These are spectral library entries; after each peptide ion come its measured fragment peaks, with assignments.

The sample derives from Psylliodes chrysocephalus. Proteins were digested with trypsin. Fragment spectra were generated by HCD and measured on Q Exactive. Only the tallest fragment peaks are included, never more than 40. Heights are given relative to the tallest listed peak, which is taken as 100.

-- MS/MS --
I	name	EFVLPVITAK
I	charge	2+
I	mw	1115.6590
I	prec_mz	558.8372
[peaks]
(628.40,100%) y6 | (86.10,88%) imm. L/I | (249.12,58%) a2 | (171.15,49%) |
(277.12,47%) b2 | (358.18,34%) b3-H2O | (120.08,31%) imm. F | (917.42,27%) |
(185.16,25%) int(VL-CO) | (741.49,24%) y7 | (319.20,24%) y3 | (129.10,20%) y1-H2O |
(314.70,20%) y6 2+ | (655.32,20%) | (231.11,20%) | (199.14,18%) |
(244.16,18%) | (197.13,17%) int(PV) | (592.26,17%) | (330.18,17%) |
(840.56,16%) y8 | (213.16,16%) int(VL) | (432.28,15%) y4 | (376.19,14%) b3 |
(310.21,14%) int(VLP) | (187.14,14%) int(IT-CO) | (691.32,12%) | (102.06,11%) a1 |
(259.11,11%) b2-H2O | (215.14,11%) int(IT) | (159.09,10%) | (799.34,10%) |
(143.12,10%) | (903.52,10%) | (175.12,10%) | (770.34,9%) |
(84.08,9%) imm. K-NH3 | (147.11,9%) y1 | (888.53,8%) | (411.27,8%)
Probability correct: 0.99

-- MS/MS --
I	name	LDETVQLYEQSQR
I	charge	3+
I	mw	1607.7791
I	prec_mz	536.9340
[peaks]
(136.08,100%) imm. Y | (647.31,71%) y5 | (717.41,55%) | (810.37,54%) y6 |
(518.27,52%) y4 | (390.21,27%) y3 | (244.09,24%) | (444.71,23%) |
(175.12,23%) y1 | (923.46,19%) y7 | (201.12,18%) a2 | (226.08,17%) |
(629.30,17%) y5-H2O | (540.27,16%) b5-H2O | (173.13,15%) | (234.15,15%) |
(531.35,15%) | (361.20,15%) | (830.50,15%) | (147.11,14%) |
(229.12,14%) b2 | (459.21,13%) b4 | (630.30,13%) | (294.15,12%) |
(501.25,12%) y4-NH3 | (441.19,12%) b4-H2O | (157.13,12%) | (686.33,12%) b6 |
(418.27,11%) | (129.10,11%) | (347.23,11%) | (328.11,10%) |
(293.11,10%) int(YE) | (311.17,10%) | (249.16,9%) | (558.28,9%) b5 |
(339.17,9%) | (265.12,9%) int(YE-CO) | (427.18,9%) | (660.39,9%)
Probability correct: 0.99

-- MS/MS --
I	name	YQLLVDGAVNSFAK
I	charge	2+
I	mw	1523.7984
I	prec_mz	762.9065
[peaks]
(292.13,100%) b2 | (136.08,66%) imm. Y | (405.21,48%) b3 | (1007.52,42%) y10 |
(908.45,40%) y9 | (181.10,33%) | (1233.68,30%) y12 | (1120.60,27%) y11 |
(120.08,26%) imm. F | (129.10,25%) y1-H2O | (793.42,23%) y8 | (860.46,22%) |
(374.17,19%) | (212.10,19%) | (243.13,18%) | (314.15,18%) |
(461.20,17%) | (227.18,16%) int(LL) | (1052.48,16%) | (233.16,16%) |
(275.10,15%) b2-NH3 | (185.16,14%) int(LV-CO) | (332.16,14%) | (201.12,14%) y2-NH3 |
(574.29,13%) | (244.17,13%) | (213.16,13%) int(LV) | (147.11,13%) y1 |
(175.12,12%) | (215.14,12%) | (566.29,11%) y5 | (261.09,11%) |
(185.09,11%) | (199.18,10%) int(LL-CO) | (443.20,10%) | (1121.58,9%) |
(406.21,8%) | (342.20,8%) | (110.07,8%) | (560.26,8%)
Probability correct: 0.99

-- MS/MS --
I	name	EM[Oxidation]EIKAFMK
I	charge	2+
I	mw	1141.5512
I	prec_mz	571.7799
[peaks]
(86.10,100%) imm. L/I | (147.11,52%) y1 | (120.08,46%) imm. F | (225.12,44%) int(EI-H2O) |
(865.41,41%) b7 | (714.36,38%) | (451.18,31%) | (104.05,31%) imm. M |
(130.09,31%) y1-NH3 | (129.10,31%) y1-H2O | (900.43,30%) | (718.34,26%) b6 |
(243.13,25%) int(EI) | (278.15,24%) y2 | (84.08,22%) imm. K-NH3 | (837.41,22%) a7 |
(968.45,22%) a8 | (692.38,19%) | (996.45,19%) b8 | (829.39,17%) |
(507.26,16%) y8 2+ | (562.77,10%) parent-H2O 2+ | (442.27,8%) | (136.08,8%) |
(357.68,7%) | (314.17,7%) | (425.22,6%) y3 | (450.72,6%) |
(157.13,6%) | (201.12,6%) | (586.27,6%) | (1014.46,6%) |
(882.42,5%) | (1013.49,5%) y8 | (197.13,5%) | (102.06,5%) a1 |
(496.26,5%) y4 | (647.30,5%) b5 | (268.17,4%) | (300.16,4%)
Probability correct: 0.85

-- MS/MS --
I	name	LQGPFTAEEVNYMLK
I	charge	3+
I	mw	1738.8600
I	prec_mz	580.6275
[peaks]
(244.17,100%) | (147.11,88%) y1 | (129.07,72%) | (668.34,71%) y5 |
(129.10,65%) y1-H2O | (120.08,65%) imm. F | (767.41,55%) y6 | (779.37,53%) |
(260.20,53%) y2 | (632.30,52%) | (896.46,50%) y7 | (130.09,41%) y1-NH3 |
(626.33,38%) b6-H2O | (136.08,38%) imm. Y | (345.21,36%) | (1025.50,35%) y8 |
(385.19,34%) | (155.08,33%) int(GP) | (391.24,31%) y3 | (288.20,30%) |
(554.30,29%) y4 | (312.16,28%) | (242.15,27%) b2 | (226.15,27%) |
(496.22,27%) | (199.18,25%) | (201.09,25%) int(AE) | (313.67,24%) |
(321.09,24%) | (817.40,23%) | (875.50,23%) | (173.09,23%) int(TA) |
(565.29,22%) | (1061.57,22%) | (897.45,22%) | (674.34,22%) |
(278.11,21%) int(NY) | (644.34,21%) b6 | (365.18,19%) | (328.16,19%)
Probability correct: 0.99